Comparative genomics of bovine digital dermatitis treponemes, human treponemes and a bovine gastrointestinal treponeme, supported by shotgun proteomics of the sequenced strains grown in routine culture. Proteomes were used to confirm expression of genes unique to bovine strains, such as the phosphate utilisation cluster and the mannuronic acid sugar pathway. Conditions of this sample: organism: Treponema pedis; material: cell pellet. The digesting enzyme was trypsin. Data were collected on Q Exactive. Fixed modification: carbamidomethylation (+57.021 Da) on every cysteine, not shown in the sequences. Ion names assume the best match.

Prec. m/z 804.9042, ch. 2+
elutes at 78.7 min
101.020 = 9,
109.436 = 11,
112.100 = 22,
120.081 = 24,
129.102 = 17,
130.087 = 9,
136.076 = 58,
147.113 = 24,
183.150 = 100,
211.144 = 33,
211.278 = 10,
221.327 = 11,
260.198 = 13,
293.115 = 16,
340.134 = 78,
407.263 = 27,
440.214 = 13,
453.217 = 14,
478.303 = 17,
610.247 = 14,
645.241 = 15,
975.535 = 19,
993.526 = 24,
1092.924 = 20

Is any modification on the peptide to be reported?
Modified: yes (cyclisation to pyroglutamate on the N-terminus).

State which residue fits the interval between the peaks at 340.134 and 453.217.
The observed gap, 113.083, agrees with the residue mass of leucine or isoleucine (L/I), 113.084.

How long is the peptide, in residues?
Number of residues: 14.

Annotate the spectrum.
y1 +K	147.113
y2 +L	260.198
y3 +F	407.263
y4 +A	478.303
y9	993.526
b3 +[-17.0265]-QMP	340.134
b4 +L	453.217
y1-H2O	129.102
y1-NH3	130.087
internal PL-CO	183.150
internal PL	211.144
internal YE	293.115
imm. F	120.081
imm. Y	136.076

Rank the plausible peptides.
{"[-17.0265]-QMPLYEESGLAFLK": "almost certain, 99%"}

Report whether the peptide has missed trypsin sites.
None were missed.